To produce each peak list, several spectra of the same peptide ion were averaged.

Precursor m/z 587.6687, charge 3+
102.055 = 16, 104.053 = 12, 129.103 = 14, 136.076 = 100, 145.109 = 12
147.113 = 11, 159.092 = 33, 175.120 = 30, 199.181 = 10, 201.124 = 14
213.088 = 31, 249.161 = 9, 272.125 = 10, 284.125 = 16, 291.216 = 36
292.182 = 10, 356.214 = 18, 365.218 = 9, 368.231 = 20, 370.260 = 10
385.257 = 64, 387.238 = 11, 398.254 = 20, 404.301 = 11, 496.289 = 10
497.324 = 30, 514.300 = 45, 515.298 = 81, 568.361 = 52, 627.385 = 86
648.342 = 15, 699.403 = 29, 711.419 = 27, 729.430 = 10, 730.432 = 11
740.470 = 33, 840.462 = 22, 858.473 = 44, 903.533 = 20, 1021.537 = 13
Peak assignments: 175.120 (y1); 385.257 (y3); 514.300 (y4); 627.385 (y5); 740.470 (y6); 903.533 (y7); 387.238 (b2); 515.298 (b3); 729.430 (b5); 858.473 (b6); 1021.537 (b7); 368.231 (y3-NH3); 496.289 (y4-H2O); 711.419 (b5-H2O); 840.462 (b6-H2O); 356.214 (int LIE); 102.055 (imm(E)); 136.076 (imm(Y)); 145.109 (tag ion)
Ranking:
* [+144.1021]-LEQITEYLIEPLR (confidence 0.99)
Mods: an iTRAQ 4-plex tag on the N-terminus; Formula: C78[13C]3H133N18[15N]O24; Matched intensity: 63%; Bond coverage: 9 of 12

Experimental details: Sample organism: Plasmodium falciparum. Note that fragmentation was by HCD.